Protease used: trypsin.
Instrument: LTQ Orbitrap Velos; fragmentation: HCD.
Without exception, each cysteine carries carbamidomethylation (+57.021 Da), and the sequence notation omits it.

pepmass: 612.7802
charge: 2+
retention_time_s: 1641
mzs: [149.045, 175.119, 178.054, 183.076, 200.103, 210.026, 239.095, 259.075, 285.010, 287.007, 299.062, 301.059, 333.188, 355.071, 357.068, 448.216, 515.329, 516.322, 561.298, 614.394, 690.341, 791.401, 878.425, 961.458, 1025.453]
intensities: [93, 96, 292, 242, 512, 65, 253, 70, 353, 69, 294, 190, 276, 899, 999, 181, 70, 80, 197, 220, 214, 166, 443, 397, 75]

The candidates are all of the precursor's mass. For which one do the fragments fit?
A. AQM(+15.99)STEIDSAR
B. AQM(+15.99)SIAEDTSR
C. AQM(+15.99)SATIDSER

Select A (AQM(+15.99)STEIDSAR). The matched b and y ions number 8 for A, 5 for B and 5 for C.

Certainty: 99%
Ion assignments: 175.119 = y1, 333.188 = y3, 448.216 = y4, 561.298 = y5, 690.341 = y6, 878.425 = y8, 1025.453 = y9, 200.103 = b2, 961.458 = y9-CH4SO, 183.076 = b2-NH3